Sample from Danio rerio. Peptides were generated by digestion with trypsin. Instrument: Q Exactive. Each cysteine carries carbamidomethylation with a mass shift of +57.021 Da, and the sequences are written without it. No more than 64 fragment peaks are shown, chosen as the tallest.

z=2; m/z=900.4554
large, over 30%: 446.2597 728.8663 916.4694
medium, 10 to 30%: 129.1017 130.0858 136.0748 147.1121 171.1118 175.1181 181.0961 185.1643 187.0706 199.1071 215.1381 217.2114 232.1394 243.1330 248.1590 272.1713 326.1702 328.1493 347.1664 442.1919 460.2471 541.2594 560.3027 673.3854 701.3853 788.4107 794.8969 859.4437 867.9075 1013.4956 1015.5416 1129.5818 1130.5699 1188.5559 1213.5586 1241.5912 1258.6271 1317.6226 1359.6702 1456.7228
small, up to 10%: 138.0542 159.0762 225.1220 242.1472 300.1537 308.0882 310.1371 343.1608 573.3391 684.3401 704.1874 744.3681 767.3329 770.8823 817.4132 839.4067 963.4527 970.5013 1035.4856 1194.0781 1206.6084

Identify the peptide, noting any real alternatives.
ELTPTENVGADINPTTK, 99%

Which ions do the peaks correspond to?
129.1017 -> y1-H2O; 130.0858 -> y1-NH3; 147.1121 -> y1; 159.0762 -> internal-AD-CO; 171.1118 -> internal-TP-CO; 181.0961 -> internal-TP-H2O; 187.0706 -> internal-AD; 199.1071 -> internal-TP; 215.1381 -> a2; 225.1220 -> b2-H2O; 243.1330 -> b2; 248.1590 -> y2; 300.1537 -> internal-TPT; 310.1371 -> internal-PTE-H2O; 326.1702 -> b3-H2O; 328.1493 -> internal-PTE; 343.1608 -> internal-ENV; 442.1919 -> internal-PTEN; 446.2597 -> y4; 541.2594 -> internal-PTENV; 560.3027 -> y5; 673.3854 -> y6; 728.8663 -> y14(2+); 770.8823 -> y15-NH3(2+); 788.4107 -> y7; 859.4437 -> y8; 916.4694 -> y9; 1015.5416 -> y10; 1129.5818 -> y11; 1241.5912 -> y12-NH3; 1258.6271 -> y12; 1359.6702 -> y13; 1456.7228 -> y14